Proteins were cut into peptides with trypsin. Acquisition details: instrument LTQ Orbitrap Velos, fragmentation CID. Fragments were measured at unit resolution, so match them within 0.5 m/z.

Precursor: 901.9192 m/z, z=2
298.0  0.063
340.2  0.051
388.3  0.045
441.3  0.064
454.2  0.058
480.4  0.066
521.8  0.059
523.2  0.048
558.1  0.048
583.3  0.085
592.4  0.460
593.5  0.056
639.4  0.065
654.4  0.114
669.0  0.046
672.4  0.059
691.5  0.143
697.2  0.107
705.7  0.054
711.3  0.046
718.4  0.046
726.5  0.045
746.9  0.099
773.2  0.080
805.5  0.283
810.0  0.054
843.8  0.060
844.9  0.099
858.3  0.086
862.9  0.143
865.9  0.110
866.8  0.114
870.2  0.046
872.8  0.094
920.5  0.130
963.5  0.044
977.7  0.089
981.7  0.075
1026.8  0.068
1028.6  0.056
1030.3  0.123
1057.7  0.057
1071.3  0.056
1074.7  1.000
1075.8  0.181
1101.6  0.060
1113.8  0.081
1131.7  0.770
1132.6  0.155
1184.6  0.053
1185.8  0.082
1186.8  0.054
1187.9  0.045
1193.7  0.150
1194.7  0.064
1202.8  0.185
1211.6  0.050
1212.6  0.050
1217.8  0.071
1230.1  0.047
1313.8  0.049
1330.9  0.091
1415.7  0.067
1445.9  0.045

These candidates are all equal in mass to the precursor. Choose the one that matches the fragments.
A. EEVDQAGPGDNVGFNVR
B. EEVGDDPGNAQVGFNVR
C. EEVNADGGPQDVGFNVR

Choice A (EEVDQAGPGDNVGFNVR). Number of matched b and y ions: 15 for A, 7 for B and 7 for C.

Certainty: secure
Interpreted peaks:
* 1074.7 = y10
* 1131.7 = y11
* 592.4 = y5
* 805.5 = y7
* 1202.8 = y12
* 1075.8 = y10 isotope
* 1132.6 = y11 isotope
* 1193.7 = b12-H2O
* 691.5 = y6
* 920.5 = y8
* 654.4 = b6-H2O
* 1330.9 = y13
* 977.7 = y9
* 583.3 = b5-H2O
* 1415.7 = b14
* 672.4 = b6
* 1057.7 = y10-NH3
* 593.5 = y5 isotope
* 340.2 = b3-H2O
* 1211.6 = b12
* 1313.8 = y13-NH3
* 711.3 = b7-H2O
* 388.3 = y3